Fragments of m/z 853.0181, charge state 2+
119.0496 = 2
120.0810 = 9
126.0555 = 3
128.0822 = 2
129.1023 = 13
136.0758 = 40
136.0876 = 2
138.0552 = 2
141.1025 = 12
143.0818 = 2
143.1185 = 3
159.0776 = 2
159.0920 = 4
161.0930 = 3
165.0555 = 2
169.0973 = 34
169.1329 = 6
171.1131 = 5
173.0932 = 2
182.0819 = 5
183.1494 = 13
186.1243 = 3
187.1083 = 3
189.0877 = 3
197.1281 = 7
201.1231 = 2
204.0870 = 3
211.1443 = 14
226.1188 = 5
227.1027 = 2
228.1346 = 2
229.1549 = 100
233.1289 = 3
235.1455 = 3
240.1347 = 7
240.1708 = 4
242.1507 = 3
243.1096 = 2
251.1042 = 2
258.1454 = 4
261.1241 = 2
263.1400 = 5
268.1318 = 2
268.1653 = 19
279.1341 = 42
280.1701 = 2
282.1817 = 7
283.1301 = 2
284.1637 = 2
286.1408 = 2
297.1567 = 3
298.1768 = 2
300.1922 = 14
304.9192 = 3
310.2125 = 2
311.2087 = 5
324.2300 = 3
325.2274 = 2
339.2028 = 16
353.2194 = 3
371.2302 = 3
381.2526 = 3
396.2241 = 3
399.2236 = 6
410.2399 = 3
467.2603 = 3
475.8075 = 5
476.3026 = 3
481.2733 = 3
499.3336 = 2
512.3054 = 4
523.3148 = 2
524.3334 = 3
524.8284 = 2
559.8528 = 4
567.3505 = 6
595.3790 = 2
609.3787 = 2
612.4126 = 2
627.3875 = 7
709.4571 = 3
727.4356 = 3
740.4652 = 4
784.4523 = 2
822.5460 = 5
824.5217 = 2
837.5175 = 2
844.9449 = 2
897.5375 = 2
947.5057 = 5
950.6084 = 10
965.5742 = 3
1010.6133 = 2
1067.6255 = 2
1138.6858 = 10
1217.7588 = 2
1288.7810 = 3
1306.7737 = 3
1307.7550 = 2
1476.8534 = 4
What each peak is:
ion	m/z
y2	229.1549
y3	300.1922
y6	567.3505
b2	189.0877
b3	286.1408
b4	399.2236
b5	512.3054
b7	727.4356
b8	784.4523
b9	897.5375
b10	1010.6133
b12	1138.6858
b14	1306.7737
b16	1476.8534
y2-18	211.1443
y3-18	282.1817
y4-18	381.2526
b3-18	268.1318
b14-18	1288.7810
a2	161.0930
a3	258.1454
a4	371.2302
internal GAP	226.1188
internal APA	240.1347
internal IGA	242.1507
internal PAV	268.1653
internal GAPA	297.1567
internal PII	324.2300
internal IGAP	339.2028
Call: STPIIKSGLIGAPAVAPL
Conf.: 50%
Not ruled out: STPIIKSGIIGAPAVAPL (50%)

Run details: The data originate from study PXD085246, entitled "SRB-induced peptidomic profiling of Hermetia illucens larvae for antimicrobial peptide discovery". The sample was sourced from Hermetia illucens. Recorded for this sample: material: whole larvae; time: fifth-instar larvae, 24 h after challenge; treatment: untreated control; extract: 8 M urea lysate, ultrafiltration filtrate (peptides). No protease step here; the peptides were measured undigested. Instrument: Q Exactive HF-X, HCD.